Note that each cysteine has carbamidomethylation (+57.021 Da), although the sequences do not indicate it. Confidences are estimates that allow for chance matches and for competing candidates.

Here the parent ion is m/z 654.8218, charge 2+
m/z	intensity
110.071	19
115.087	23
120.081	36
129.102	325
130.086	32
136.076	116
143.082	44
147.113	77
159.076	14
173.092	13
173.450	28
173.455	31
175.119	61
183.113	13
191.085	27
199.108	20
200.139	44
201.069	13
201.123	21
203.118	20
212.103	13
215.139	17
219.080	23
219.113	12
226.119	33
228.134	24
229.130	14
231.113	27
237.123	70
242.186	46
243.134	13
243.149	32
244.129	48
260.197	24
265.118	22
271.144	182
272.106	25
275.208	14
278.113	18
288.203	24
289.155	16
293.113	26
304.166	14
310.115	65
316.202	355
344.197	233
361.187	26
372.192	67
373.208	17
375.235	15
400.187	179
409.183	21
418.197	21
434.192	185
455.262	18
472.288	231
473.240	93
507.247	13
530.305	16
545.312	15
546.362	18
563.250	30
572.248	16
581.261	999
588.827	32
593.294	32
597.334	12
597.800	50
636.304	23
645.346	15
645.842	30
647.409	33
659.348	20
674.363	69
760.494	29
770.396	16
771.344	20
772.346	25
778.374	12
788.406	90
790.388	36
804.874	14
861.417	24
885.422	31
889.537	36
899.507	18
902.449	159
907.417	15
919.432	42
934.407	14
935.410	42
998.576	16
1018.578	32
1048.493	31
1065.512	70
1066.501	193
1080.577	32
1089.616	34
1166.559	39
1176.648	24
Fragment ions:
175.119: y1
288.203: y2
375.235: y3
472.288: y4
674.363: y5
788.406: y6
902.449: y7
1065.512: y8
1166.559: y9
143.082: b2
244.129: b3
934.407: b8
455.262: y4-NH3
770.396: y6-H2O
885.422: y7-NH3
1048.493: y8-NH3
226.119: b3-H2O
115.087: a2
136.076: imm Y
Proposed sequence: AATYNNW[Oxidation]PSLR (confidence 90%)
Precursor mass error: +2.4 ppm | Explained intensity: 20% | Backbone bonds with an ion: 9 of 10 | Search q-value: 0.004

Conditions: Species in the dataset: Sulfurospirillum multivorans and Sulfurospirillum cavolei NBRC 109482. Proteomics of Sulfurospirillum multivorans and Sulfurospirillum cavolei to study fermentative hydrogen production. Cells were grown on pyruvate alone (fermentation) or pyruvate with fumarate as electron acceptor (respiration), and their proteomes were compared to identify the hydrogenase and enzymes involved in fermentation. Conditions of this sample: material: cells; extract: crude extract, short SDS gel cleanup. Digested with trypsin. Instrument: Orbitrap Fusion, HCD.